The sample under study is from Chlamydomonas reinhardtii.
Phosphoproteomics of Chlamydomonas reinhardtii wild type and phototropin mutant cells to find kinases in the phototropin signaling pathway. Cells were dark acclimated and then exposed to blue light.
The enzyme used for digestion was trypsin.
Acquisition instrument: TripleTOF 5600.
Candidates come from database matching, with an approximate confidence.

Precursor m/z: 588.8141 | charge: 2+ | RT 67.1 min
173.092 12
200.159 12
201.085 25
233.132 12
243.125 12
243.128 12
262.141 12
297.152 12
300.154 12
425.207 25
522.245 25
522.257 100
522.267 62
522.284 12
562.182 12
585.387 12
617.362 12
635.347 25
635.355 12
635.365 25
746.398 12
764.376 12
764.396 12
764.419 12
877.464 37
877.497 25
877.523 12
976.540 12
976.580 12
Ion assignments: y4+ 522.257; y7+ 877.464; b2+ 201.085; y3+ 425.207; y5+ 635.347; a2+ 173.092; y2+ 262.141; b3+ 300.154; y6+ 764.376; y8+ 976.540
Proposed peptide: EAVIELPYDK
How sure: 0.99
Mods: none | Calculated monoisotopic mass: 1175.6074 Da | Backbone bonds with an ion: 7 of 9 | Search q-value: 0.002 | Protein match: Cytochrome f (petA, P23577) | Taxon: Chlamydomonas reinhardtii | Peptide ends: one end was not made by the enzyme